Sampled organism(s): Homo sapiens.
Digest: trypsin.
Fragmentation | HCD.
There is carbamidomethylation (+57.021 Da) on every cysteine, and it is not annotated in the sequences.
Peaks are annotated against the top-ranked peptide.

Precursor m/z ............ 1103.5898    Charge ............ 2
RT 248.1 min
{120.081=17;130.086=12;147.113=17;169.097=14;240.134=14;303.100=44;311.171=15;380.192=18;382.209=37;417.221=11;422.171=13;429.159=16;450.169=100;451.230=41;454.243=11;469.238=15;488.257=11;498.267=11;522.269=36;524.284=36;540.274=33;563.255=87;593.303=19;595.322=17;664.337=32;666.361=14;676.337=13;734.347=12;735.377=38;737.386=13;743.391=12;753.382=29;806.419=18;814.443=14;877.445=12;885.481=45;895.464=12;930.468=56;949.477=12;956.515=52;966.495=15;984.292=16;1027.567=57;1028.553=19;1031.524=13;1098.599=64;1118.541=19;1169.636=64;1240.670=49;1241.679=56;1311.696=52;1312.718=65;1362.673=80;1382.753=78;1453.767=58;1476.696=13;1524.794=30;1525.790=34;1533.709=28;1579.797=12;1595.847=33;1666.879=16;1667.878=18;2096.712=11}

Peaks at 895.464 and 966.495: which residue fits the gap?
The match is alanine (A): gap 71.031, residue mass 71.037.

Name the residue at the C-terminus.
The residue is arginine (R).

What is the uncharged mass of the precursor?
Neutral mass: 2205.165 Da; formula: (m/z − 1.00728) × 2.

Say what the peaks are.
169.097 is internal-AP, 240.134 is internal-APA, 311.171 is internal-APAA, 380.192 is b5-H2O, 382.209 is internal-PAAAA, 417.221 is y5, 451.230 is b6-H2O, 469.238 is b6, 488.257 is y6, 522.269 is b7-H2O, 540.274 is b7, 593.303 is b8-H2O, 664.337 is b9-H2O, 735.377 is b10-H2O, 753.382 is b10, 806.419 is b11-H2O, 814.443 is y10, 877.445 is b12-H2O, 885.481 is y11, 895.464 is b12, 956.515 is y12, 966.495 is b13, 1027.567 is y13, 1098.599 is y14, 1169.636 is y15, 1240.670 is y16, 1241.679 is y16 isotope, 1311.696 is y17, 1382.753 is y18, 1453.767 is y19, 1524.794 is y20, 1525.790 is y20 isotope, 1595.847 is y21, 1666.879 is y22, 1667.878 is y22 isotope

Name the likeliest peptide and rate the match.
ASAPAAAAAAAAAAAAAAAALAAAAGGGR [confident]

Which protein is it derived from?
PH domain leucine-rich repeat-containing protein phosphatase 1 (PHLPP1, O60346), residues 21 to 49.

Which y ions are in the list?
y5, y6, y10, y11, y12, y13, y14, y15, y16, y17, y18, y19, y20, y21 and y22.